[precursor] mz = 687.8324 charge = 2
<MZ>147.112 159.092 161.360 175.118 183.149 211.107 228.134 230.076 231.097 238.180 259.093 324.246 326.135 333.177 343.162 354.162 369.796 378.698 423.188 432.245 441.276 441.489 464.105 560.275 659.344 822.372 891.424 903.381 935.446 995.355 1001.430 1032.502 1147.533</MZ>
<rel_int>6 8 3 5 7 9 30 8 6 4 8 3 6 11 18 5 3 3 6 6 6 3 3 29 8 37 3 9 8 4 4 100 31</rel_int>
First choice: LNDPIC[Carbamidomethyl]TEVGEK (prob. 99%)
Formula: C57H95N15O22S
Monoisotopic mass: 1373.6497 Da
Precursor mass error: +0.4 ppm
Share of listed intensity explained: 70%
Bond coverage: 7 of 11
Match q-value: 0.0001
Measured neutral mass: 1373.650 Da
Peak labels: 147.112 (y1 +K) | 333.177 (y3 +GE) | 432.245 (y4 +V) | 822.372 (y7 +C[Carbamidomethyl]TE) | 935.446 (y8 +I) | 1032.502 (y9 +P) | 1147.533 (y10 +D) | 228.134 (b2 +LN) | 343.162 (b3 +D) | 211.107 (b2-NH3) | 326.135 (b3-NH3) | 423.188 (b4-NH3) | 230.076 (int(ND)) | 231.097 (int(TE))

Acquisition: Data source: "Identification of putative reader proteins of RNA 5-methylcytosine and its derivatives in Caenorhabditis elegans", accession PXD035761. Organism: Caenorhabditis elegans. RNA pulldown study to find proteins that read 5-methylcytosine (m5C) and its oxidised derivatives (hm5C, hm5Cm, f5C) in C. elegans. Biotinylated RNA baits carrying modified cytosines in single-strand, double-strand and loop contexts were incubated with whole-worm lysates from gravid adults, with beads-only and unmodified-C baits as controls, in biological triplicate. The sample: material: whole worm lysate, RNA bait pulldown; time: gravid adult; medium: NGM plates with E. coli HB101. The sample was digested using trypsin. Instrument | Q Exactive. Where isotope peaks gave a fragment's charge, it was converted to its singly charged m/z.